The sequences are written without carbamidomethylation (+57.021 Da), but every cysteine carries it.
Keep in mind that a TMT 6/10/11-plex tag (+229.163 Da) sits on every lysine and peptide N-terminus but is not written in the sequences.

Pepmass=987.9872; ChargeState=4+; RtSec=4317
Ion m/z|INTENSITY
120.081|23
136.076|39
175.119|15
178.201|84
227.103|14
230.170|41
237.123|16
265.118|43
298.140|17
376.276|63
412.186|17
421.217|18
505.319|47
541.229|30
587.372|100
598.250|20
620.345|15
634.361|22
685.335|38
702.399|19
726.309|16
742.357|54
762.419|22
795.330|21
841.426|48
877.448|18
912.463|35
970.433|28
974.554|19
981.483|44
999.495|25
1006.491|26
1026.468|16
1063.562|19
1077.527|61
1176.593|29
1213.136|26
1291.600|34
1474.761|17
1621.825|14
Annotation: 120.081: immonium F; 136.076: immonium Y; 227.103: int. PE; 230.170: cleaved tag; 298.140: int. PEA; 376.276: y1; 505.319: y2; 634.361: y3; 685.335: b5; 742.357: b6; 762.419: y4; 841.426: b7; 877.448: y5; 912.463: b8; 981.483: b9-H2O; 999.495: b9; 1006.491: y6; 1077.527: y7; 1176.593: y8; 1291.600: b11; 1474.761: y11; 1621.825: y12
Ranked matches:
1. DAGPN(deam)GVASYELQAGPEAQELFGLQVAEDQEEK (90%)
Modified residues: deamidation on N5; Elemental formula: C166[13C]8H268N40[15N]2O62; Error: -3.1 ppm; Share of listed intensity explained: 58%; Bond coverage: 16 of 32; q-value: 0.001; Species: Mus musculus; Precursor neutral mass: 3947.920 Da; Stretches of unproven order: D1-N5, Y10-E11, L12-L21, G23-Q25

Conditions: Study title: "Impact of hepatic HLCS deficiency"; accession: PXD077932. Organism of origin: Mus musculus. The sample: run type: fraction series; material: liver; genotype: Hlcs floxed; time: 24 h fasted; tmt mix: eGFP-injected control and iCre-injected Hlcs liver knockout; fraction: 20. The peptides come from proteins digested with trypsin. Mass spectrometer: Orbitrap Fusion Lumos. Fragmentation method: HCD.